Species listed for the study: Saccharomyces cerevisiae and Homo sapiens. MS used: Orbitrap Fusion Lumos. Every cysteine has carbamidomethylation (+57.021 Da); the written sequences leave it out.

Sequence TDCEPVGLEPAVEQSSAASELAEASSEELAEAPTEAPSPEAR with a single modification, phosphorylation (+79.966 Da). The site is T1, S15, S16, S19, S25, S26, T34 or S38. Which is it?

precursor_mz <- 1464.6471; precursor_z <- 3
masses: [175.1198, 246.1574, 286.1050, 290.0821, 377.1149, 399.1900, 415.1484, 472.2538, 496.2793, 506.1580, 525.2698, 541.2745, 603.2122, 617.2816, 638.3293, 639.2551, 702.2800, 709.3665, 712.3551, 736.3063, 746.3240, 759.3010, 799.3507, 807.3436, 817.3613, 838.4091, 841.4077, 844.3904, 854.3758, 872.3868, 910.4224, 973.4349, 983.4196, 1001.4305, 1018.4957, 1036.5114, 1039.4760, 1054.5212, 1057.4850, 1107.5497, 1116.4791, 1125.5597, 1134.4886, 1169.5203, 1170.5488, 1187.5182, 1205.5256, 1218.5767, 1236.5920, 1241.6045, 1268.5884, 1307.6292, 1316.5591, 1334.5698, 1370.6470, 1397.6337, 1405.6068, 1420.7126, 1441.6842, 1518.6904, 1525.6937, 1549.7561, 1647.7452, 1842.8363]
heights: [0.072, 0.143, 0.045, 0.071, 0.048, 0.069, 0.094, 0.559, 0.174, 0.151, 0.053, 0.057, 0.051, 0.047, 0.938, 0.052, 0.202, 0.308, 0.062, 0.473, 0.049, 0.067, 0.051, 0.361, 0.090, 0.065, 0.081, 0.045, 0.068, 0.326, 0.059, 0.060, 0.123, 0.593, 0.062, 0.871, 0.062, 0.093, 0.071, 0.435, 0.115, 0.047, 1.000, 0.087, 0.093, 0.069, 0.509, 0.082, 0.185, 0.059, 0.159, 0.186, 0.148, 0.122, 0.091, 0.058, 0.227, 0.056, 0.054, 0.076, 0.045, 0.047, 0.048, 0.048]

The modified residue is S38: TDCEPVGLEPAVEQSSAASELAEASSEELAEAPTEAPS(ph)PEAR. y5+ at 639.2551, y6+ at 736.3063 and y7+ at 807.3436 will fit S38 but will not fit T34. What is seen for y6+ at 736.3063, y10+ at 1134.4886 and y11+ at 1205.5256 fits S38 and does not fit S26. Placement on S38 fits y6+ at 736.3063, y10+ at 1134.4886 and y11+ at 1205.5256; placement on S25 does not.

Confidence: secure, 99%
Fragment matches: y10+ (1134.4886), y6-H3PO4+ (638.3293), y10-H3PO4+ (1036.5114), b9+ (1001.4305), y4+ (472.2538), y11+ (1205.5256), y6+ (736.3063), y11-H3PO4+ (1107.5497), y7+ (807.3436), b8+ (872.3868), y7-H3PO4+ (709.3665), y13+ (1405.6068), b6+ (702.2800), y13-H3PO4+ (1307.6292), y12-H3PO4+ (1236.5920), internal PVGLE (496.2793), b12+ (1268.5884), b4+ (506.1580), y12-H2O+ (1316.5591), y2+ (246.1574), b9-H2O+ (983.4196), y12+ (1334.5698), y10-H2O+ (1116.4791), b11+ (1169.5203), y14+ (1518.6904), y1+ (175.1198), internal CE (290.0821), internal EAPT (399.1900), y11-H2O+ (1187.5182), b8-H2O+ (854.3758), b7+ (759.3010), y8-H3PO4+ (838.4091), a9+ (973.4349), b13+ (1397.6337), y5-H3PO4+ (541.2745), y14-H3PO4+ (1420.7126), internal PAVEQ (525.2698), y5+ (639.2551), b5+ (603.2122), b3+ (377.1149), y15+ (1647.7452), y15-H3PO4+ (1549.7561), b14+ (1525.6937), a8+ (844.3904)